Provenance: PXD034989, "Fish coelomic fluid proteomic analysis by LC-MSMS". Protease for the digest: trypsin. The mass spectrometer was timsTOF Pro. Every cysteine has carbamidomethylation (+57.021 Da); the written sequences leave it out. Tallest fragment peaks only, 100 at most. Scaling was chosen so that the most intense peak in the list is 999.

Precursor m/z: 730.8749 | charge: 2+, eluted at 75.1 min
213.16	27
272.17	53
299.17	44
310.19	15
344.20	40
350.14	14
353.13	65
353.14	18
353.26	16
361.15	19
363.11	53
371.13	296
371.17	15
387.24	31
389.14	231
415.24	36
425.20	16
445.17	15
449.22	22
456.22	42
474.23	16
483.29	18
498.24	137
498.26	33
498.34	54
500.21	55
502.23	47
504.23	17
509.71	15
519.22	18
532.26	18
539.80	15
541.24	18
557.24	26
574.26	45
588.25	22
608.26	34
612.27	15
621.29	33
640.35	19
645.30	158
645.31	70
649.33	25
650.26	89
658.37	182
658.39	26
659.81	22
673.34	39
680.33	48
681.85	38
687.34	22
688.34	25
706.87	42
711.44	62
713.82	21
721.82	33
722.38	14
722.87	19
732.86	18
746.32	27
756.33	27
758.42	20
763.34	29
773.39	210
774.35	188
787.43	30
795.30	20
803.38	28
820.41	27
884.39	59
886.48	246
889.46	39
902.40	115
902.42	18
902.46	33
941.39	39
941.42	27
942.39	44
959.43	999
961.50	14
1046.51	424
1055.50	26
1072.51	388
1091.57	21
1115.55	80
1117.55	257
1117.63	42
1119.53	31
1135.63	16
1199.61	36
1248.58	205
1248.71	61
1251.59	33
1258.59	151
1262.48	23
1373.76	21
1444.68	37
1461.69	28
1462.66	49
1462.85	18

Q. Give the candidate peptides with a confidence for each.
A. {"VLMACLDCPLLR": "confident"}

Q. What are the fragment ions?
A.
m/z 213.16: b2
m/z 344.20: b3
m/z 363.11: internal MAC
m/z 371.17: internal CPL
m/z 415.24: b4
m/z 498.34: y4
m/z 658.37: y5
m/z 688.34: b6
m/z 773.39: y6
m/z 803.38: b7
m/z 886.48: y7
m/z 1046.51: y8
m/z 1117.55: y9
m/z 1248.58: y10
Further peaks fit a co-eluting peptide: DSWIGQEFGMYK [z=2] - b3 389.14, y4 498.24, b4 502.23, y5 645.30, y6 774.35, y7 902.40, y8 959.43, y9 1072.51, y10 1258.59